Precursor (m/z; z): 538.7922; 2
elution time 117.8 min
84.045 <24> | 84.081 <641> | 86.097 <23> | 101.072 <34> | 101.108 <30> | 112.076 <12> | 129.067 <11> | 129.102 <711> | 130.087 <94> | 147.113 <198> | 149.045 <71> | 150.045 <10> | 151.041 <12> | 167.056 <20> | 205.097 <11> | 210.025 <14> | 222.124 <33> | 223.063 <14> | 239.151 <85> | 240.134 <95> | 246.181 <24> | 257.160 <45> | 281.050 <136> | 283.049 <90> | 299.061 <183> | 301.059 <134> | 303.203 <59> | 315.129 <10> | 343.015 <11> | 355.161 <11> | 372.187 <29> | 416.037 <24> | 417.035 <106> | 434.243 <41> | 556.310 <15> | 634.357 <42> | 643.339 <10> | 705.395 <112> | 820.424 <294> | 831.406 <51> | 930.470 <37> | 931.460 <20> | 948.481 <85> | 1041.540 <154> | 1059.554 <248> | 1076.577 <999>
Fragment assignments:
1076.577 precursor
129.102 y1-H2O
84.081 immonium K-NH3
820.424 y8
147.113 y1
705.395 y7
240.134 b2-NH3
130.087 y1-NH3
239.151 b2-H2O
948.481 y9
303.203 y3
831.406 b8
257.160 b2
634.357 y6
434.243 y4
930.470 b9
101.072 immonium Q
101.108 a1
372.187 b3
246.181 y2
84.045 immonium Q-NH3
86.097 immonium L/I
931.460 y9-NH3
556.310 b5
355.161 b3-NH3
315.129 int QDA
643.339 b6
Call: KQDALSMGVK (near certain, 99%)
Theoretical neutral mass: 1075.5696 Da | Precursor error: +0.2 ppm | Share of listed intensity explained: 75% | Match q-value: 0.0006 | Residues whose order the peaks leave open: none

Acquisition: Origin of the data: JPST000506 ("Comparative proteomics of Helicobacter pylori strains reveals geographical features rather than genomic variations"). Conditions of this sample: organism: Helicobacter pylori. enzyme=trypsin.